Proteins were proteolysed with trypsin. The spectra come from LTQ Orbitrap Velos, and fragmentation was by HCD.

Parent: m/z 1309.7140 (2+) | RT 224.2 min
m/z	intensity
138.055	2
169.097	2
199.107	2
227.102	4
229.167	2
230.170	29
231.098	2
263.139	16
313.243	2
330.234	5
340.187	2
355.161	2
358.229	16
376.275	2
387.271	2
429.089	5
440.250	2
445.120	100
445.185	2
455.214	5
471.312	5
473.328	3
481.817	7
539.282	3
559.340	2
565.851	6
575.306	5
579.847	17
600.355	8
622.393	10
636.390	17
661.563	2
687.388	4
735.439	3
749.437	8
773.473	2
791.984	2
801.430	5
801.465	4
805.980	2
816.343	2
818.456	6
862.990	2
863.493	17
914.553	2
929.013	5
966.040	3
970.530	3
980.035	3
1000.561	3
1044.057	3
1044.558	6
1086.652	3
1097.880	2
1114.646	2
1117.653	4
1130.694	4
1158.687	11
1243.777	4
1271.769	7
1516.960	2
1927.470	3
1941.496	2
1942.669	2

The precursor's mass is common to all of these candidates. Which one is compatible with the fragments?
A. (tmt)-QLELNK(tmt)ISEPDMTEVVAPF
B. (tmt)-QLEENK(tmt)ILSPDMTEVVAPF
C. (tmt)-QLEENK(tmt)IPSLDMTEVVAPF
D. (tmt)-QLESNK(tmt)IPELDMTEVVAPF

Chosen: D ((tmt)-QLESNK(tmt)IPELDMTEVVAPF). Matched b and y fragment ions: 8 for A, 8 for B, 9 for C and 13 for D.

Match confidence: 99%
What each peak is: cleaved tag (230.170); y2 (263.139); a1 (330.234); int. IPE (340.187); b1 (358.229); int. PELD (455.214); b2 (471.312); int. SNK(tmt) (559.340); b3 (600.355); b4 (687.388); b9++ (749.437); b5 (801.430); b10++ (805.980); b11++ (863.493); b12++ (929.013); b13-H2O++ (970.530); b14++ (1044.057); b14++ 13C (1044.558); a6 (1130.694); b6 (1158.687); a7 (1243.777); b7 (1271.769)